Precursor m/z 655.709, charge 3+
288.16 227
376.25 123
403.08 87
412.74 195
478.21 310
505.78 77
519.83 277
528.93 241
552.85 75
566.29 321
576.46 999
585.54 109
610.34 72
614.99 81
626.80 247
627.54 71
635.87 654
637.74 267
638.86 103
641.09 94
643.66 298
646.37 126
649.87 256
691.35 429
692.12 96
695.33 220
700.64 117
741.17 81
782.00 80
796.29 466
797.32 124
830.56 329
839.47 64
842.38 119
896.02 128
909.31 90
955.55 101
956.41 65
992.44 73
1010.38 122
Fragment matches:
288.16,y2 +LR
403.08,y3 +D
566.29,y4 +Y
695.33,y5 +E
796.29,y6 +T
909.31,y7 +L
1010.38,y8 +T
505.78,y8++
842.38,b6
955.55,b7 +L
478.21,b7++
528.93,b8++ +T
585.54,b9++ +L
635.87,b10++ +T
700.64,b11++ +E
782.00,b12++ +Y
839.47,b13++ +D
896.02,b14++ +L
992.44,y8-H2O
519.83,b8-H2O++
576.46,b9-H2O++
626.80,b10-H2O++
691.35,b11-H2O++
830.56,b13-H2O++
649.87,precursor-H2O+++
797.32,y6 isotope
956.41,b7 isotope
Possible identities:
1. (tmt)-LDGITLLTLTEYDLR: 0.99
Elemental formula: C86[13C]4H150N19[15N]O28
Bonds covered: 9 of 14
Protein: Sphingomyelin synthase-related protein 1 (SAMD8, Q96LT4)
Residues: 39-53
Taxon: Homo sapiens
Observed mass: 1964.105 Da
Order not shown by the fragments: L1-L6

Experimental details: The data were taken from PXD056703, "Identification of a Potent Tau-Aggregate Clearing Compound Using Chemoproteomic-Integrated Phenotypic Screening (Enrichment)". Origin (species): Homo sapiens. Sample conditions: strain: SH-SY5Y; material: cell lysate; extract: streptavidin enrichment of probe-labelled proteins. Proteins were digested with trypsin. How were the spectra acquired? On Orbitrap Fusion Lumos, using CID. Fragment masses are of low resolution, good to about 0.5 m/z.